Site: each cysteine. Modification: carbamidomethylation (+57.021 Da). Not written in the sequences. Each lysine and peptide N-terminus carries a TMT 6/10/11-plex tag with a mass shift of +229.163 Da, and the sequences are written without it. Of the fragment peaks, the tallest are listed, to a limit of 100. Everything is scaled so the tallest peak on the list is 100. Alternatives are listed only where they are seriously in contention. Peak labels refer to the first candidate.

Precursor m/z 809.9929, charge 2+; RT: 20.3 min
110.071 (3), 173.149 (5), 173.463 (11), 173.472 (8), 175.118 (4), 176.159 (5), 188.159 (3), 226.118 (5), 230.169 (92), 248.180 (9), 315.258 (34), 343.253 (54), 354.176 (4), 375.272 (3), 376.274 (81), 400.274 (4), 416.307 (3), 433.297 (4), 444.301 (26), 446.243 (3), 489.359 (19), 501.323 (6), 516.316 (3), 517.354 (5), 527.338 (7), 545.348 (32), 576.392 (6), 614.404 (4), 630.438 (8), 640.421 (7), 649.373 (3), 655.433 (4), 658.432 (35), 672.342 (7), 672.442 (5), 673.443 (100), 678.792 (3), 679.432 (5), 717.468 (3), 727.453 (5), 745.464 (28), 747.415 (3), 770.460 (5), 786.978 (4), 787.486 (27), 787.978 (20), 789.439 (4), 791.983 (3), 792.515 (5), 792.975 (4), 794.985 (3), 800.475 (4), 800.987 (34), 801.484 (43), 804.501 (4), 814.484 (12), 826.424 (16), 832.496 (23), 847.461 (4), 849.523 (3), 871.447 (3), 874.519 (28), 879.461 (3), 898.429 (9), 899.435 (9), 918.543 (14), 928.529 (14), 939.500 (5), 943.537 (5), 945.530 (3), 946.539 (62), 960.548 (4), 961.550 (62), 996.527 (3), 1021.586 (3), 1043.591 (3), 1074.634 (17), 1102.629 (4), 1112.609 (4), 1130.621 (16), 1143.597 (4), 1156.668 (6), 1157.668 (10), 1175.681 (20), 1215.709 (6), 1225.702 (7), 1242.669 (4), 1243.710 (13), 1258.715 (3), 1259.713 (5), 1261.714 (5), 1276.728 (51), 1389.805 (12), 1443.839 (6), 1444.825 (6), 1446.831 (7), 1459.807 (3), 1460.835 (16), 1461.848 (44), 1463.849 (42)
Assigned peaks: 376.274 (y1 +K), 489.359 (y2 +I), 576.392 (y3 +S), 673.443 (y4 +P), 787.486 (y5 +N), 874.519 (y6 +S), 961.550 (y7 +S), 1074.634 (y8 +L), 1175.681 (y9 +T), 1276.728 (y10 +T), 343.253 (b1 +I), 444.301 (b2 +T), 545.348 (b3 +T), 658.432 (b4 +L), 745.464 (b5 +S), 832.496 (b6 +S), 946.539 (b7 +N), 1043.591 (b8 +P), 1130.621 (b9 +S), 1243.710 (b10 +I), 655.433 (y4-H2O), 770.460 (y5-NH3), 943.537 (y7-H2O), 1157.668 (y9-H2O), 1258.715 (y10-H2O), 1259.713 (y10-NH3), 527.338 (b3-H2O), 640.421 (b4-H2O), 727.453 (b5-H2O), 814.484 (b6-H2O), 928.529 (b7-H2O), 1112.609 (b9-H2O), 1225.702 (b10-H2O), 315.258 (a1), 416.307 (a2), 517.354 (a3), 630.438 (a4), 717.468 (a5), 804.501 (a6), 918.543 (a7), 1102.629 (a9), 1215.709 (a10), 800.987 (parent-H2O²⁺), 801.484 (parent-NH3²⁺), 230.169 (whole tag)
Peptide candidates:
* ITTLSSNPSIK | secure
Formula: C66[13C]8H129N15[15N]2O22; Precursor error: +0.3 ppm; Bond coverage: 10 of 10; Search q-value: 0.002; Protein match: Uncharacterized protein (CTHT_0051150, G0SDB2); Residues: 24-34; Measured neutral mass: 1617.971 Da; Residues the ladder does not order: none

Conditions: Species sampled: Thermochaetoides thermophila. Sample conditions: strain: CGMCC 3.17990; material: mycelium; medium: CCM medium; time: 3 days growth; temperature: 30, 50 and 55 °C mixed in one TMT set; fraction: 6. The digest was prepared with trypsin. The peptide ions were fragmented by HCD; the mass spectrometer was Q Exactive Plus.